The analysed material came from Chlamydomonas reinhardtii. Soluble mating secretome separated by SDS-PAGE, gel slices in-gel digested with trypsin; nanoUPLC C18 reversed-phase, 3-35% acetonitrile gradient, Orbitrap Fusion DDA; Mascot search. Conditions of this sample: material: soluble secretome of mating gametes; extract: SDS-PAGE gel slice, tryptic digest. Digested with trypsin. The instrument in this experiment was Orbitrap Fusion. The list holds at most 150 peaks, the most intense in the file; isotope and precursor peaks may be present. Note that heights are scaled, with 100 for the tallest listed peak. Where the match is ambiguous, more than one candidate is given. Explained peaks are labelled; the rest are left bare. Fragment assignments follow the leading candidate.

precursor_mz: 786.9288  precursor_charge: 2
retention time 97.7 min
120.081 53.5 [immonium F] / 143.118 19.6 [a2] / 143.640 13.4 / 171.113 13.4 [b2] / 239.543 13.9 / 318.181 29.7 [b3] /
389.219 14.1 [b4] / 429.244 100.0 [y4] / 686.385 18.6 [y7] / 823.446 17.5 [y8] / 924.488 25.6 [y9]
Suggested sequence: AVFAFLTHGTVPGQK - 99%
Elemental formula: C74H113N19O19
Share of listed intensity explained: 91%
Cleavages seen: 7 of 14
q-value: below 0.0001
Order not shown by the fragments: A1-V2, F5-L6, G9-V11, P12-K15